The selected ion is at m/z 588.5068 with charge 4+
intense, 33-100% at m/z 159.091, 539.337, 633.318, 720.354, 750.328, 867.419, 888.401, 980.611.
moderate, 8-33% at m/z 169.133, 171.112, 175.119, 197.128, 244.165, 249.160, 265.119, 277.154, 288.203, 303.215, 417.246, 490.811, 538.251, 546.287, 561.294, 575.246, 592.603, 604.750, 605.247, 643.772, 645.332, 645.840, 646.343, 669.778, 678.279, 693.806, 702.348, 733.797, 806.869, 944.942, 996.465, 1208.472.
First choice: SDKGHSPEDDWTEFSSEEIR [90%]
Modified residues: none; Monoisotopic mass: 2349.9986 Da; Share of listed intensity explained: 33%; Protein: 480-kDa ankyrinG (Ank3, W6PPR4); Residues: 1978-1997
Fragment annotation: 159.091 is W immonium, 175.119 is y1, 288.203 is y2, 417.246 is y3, 546.287 is y4, 633.318 is y5, 678.279 is b12 2+, 702.348 is y6-H2O, 720.354 is y6, 733.797 is b13-H2O 2+, 867.419 is y7, 996.465 is y8

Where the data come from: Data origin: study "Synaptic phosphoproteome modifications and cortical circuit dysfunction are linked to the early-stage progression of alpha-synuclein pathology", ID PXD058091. Biological source: Mus musculus. Experimental condition: strain: C57; material: sensorimotor cortex homogenate; treatment: alpha-synuclein preformed fibrils; time: 3 months post-injection; extract: phosphopeptide enrichment (PolyMAC). Digestion protease: trypsin. Note that the data were acquired on Orbitrap Fusion Lumos with HCD fragmentation.